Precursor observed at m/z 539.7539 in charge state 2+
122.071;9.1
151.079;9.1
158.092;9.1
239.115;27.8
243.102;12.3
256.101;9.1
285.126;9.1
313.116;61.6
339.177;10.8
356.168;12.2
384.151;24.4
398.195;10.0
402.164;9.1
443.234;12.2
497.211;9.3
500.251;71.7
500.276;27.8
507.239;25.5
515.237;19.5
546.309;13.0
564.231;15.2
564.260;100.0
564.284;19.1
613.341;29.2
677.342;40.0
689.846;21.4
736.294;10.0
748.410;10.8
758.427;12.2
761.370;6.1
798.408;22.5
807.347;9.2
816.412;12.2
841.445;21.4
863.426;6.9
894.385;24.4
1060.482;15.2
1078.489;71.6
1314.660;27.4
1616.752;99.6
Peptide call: ESGGAIGGQM[Oxidation]R
Posterior probability: 0.90
Could also be: none close
Modified residues: oxidation on M10 | Intensity explained: 29% | Bonds covered: 3 of 10 | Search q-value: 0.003 | Neutral mass: 1077.493 Da | Order not shown by the fragments: E1-A5, G8-R11
Assigned peaks: 564.260: y5; 313.116: b4-18; 677.342: y6; 507.239: y4; 384.151: b5-18; 339.177: y6^2; 158.092: y1-17; 402.164: b5

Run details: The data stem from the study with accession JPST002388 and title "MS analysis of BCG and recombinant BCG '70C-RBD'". Experimental condition: organism: Mycobacterium bovis BCG; medium: Sauton medium; extract: SDS-PAGE gel band, in-gel trypsin digest. For digestion, trypsin was used. The instrument in this experiment was TripleTOF 5600.